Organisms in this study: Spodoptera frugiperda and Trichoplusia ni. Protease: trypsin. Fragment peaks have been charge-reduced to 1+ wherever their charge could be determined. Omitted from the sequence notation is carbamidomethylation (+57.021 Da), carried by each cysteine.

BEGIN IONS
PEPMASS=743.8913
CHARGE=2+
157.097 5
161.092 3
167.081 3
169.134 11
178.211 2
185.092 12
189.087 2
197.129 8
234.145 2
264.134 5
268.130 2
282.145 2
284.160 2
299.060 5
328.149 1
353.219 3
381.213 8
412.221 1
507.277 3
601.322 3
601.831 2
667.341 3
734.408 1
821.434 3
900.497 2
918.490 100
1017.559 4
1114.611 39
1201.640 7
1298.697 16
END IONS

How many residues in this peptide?
It contains 15 residues.

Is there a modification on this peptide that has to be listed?
Negative.

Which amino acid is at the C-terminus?
K = lysine.

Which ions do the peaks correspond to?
{"234.145": "y2 +SK", "507.277": "y5 +SSV", "734.408": "y7 +NI", "821.434": "y8 +S", "918.490": "y9 +P", "1017.559": "y10 +V", "1114.611": "y11 +P", "1201.640": "y12 +S", "601.322": "y12++", "1298.697": "y13 +P", "189.087": "b2 +ST", "268.130": "b3-H2O", "161.092": "a2", "157.097": "PS-CO internal", "167.081": "PS-H2O internal", "169.134": "PV-CO internal", "185.092": "PS internal", "197.129": "PV internal", "264.134": "PSP-H2O internal", "282.145": "PSP internal", "284.160": "SPV internal", "381.213": "PSPV internal", "412.221": "PSNI internal"}

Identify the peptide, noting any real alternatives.
STPSPVPSNISSVSK (0.99)